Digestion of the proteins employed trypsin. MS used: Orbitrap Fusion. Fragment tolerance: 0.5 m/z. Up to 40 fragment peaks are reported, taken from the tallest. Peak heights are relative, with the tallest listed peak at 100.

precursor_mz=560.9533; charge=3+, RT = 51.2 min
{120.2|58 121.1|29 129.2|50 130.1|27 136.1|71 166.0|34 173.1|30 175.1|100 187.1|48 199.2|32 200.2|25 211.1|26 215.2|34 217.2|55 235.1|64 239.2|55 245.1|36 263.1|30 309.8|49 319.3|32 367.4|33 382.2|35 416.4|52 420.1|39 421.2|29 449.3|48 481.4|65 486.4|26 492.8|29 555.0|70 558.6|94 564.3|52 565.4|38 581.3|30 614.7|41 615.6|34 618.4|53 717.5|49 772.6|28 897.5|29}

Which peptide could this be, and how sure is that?
HTVDLPGIDDTWRR
Match confidence: 0.99

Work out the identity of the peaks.
120.2 → b2(2+)
175.1 → y1
211.1 → a2
239.2 → b2
367.4 → y5(2+)
481.4 → y7(2+)
555.0 → precursor-18(3+)
558.6 → y9(2+)
614.7 → y10(2+)
618.4 → y4
772.6 → y13(2+)

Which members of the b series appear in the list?
b2.

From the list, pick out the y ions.
y1, y4, y5, y7, y9, y10 and y13.

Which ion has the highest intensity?
The annotation at m/z 175.1 is y1, which stands for the last residue (R), charge 1+.